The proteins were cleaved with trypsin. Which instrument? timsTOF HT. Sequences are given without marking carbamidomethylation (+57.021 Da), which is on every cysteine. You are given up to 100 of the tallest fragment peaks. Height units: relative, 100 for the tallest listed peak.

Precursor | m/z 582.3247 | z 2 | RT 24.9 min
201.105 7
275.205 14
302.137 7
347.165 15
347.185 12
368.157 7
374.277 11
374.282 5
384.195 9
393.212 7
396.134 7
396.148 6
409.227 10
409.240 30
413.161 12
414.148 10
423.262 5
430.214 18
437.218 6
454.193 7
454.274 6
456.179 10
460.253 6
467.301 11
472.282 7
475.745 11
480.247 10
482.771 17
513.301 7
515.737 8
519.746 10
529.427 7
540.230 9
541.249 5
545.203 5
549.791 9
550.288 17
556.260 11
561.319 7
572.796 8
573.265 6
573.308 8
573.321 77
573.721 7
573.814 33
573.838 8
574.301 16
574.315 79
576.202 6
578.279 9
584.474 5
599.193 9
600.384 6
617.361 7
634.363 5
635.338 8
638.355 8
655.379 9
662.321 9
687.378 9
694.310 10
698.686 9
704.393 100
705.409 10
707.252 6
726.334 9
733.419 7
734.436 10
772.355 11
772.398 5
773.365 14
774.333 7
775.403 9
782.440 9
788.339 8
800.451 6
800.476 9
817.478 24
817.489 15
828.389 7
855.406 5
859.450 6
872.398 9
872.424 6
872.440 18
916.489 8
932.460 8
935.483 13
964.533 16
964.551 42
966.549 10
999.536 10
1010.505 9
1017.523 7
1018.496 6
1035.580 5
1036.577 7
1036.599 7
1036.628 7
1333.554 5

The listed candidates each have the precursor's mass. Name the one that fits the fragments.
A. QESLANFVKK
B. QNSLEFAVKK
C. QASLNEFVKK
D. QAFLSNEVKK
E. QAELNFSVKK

Option D: QAFLSNEVKK.

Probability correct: 0.99
Fragment matches:
275.205	y2
347.165	b3
374.277	y3
409.240	y7^2+
460.253	b4
482.771	y8^2+
573.321	p-H2O^2+
573.814	p-NH3^2+
617.361	y5
687.378	y6-NH3
704.393	y6
772.355	b7-H2O
800.451	y7-NH3
817.478	y7
872.424	b8-NH3
964.551	y8
999.536	b9-H2O
1017.523	b9
1035.580	y9